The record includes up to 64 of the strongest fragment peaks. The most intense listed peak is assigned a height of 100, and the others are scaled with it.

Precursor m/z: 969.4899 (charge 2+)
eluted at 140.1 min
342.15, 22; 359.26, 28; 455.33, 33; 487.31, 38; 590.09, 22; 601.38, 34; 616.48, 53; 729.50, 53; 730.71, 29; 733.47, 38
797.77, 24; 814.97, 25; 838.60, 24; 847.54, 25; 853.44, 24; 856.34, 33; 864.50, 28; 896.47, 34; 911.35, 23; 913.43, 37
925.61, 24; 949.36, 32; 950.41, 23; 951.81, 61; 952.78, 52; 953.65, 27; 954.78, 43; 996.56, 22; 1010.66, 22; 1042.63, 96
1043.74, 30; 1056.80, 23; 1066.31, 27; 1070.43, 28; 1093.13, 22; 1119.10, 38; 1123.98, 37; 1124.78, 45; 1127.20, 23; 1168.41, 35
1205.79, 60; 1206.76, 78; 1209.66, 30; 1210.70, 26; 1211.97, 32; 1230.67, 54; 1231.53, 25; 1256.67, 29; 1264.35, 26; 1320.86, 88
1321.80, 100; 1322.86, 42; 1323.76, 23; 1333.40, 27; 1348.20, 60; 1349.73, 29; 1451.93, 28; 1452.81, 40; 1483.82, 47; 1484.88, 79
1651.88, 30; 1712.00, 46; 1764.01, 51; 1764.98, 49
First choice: (cam)-AVNLYDYANQLEQALR
Conf.: moderate
Observed mass: 1936.965 Da
Explained peaks: 359.26 is y3; 487.31 is y4; 616.48 is y5; 729.50 is y6; 1042.63 is y9; 1205.79 is y10; 1320.86 is y11; 1483.82 is y12; 856.34 is y14++; 342.15 is b3; 455.33 is b4; 733.47 is b6; 896.47 is b7; 1209.66 is b10; 1451.93 is b12; 1764.01 is b15; 601.38 is b5-NH3; 1043.74 is y9 iso1; 1210.70 is b10 iso1; 1764.98 is b15 iso1

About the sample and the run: The sample was obtained from Staphylococcus aureus subsp. aureus str. Newman. The protease used was trypsin. Ions fragmented via CID. Fragment masses are of low resolution, good to about 0.5 m/z.